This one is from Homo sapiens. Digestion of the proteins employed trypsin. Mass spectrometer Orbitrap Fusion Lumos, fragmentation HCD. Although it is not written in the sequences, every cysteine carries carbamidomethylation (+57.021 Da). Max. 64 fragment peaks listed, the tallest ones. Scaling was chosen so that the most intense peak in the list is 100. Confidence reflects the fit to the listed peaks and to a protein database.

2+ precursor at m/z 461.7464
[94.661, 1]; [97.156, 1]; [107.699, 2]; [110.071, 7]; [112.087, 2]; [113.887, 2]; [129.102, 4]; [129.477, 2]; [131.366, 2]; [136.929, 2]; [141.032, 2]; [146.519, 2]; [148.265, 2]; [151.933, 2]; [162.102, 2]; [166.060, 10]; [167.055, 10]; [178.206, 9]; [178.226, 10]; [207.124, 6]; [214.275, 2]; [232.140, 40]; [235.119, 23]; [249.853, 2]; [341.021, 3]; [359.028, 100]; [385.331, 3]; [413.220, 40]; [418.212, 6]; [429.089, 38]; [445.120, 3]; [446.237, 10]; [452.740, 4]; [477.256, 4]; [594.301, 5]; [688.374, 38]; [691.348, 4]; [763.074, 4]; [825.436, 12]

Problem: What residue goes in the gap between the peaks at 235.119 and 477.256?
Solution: Between the peaks lies a gap of 242.137, matching lysine (K) with a diglycine remnant of ubiquitin, for which the residue mass is 242.138.

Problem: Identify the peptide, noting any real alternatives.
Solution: PHK(gg)VDGR
P(correct): 95%

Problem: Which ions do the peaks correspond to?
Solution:
413.220	y6++
232.140	y2
688.374	y5
235.119	b2
825.436	y6
446.237	y4
110.071	imm H
207.124	a2
594.301	int(HK(gg)VD)
477.256	b3
452.740	precursor-H2O++
691.348	b5
112.087	imm R-NH3

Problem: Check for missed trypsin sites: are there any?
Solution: No.

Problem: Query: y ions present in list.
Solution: y2, y4, y5 and y6.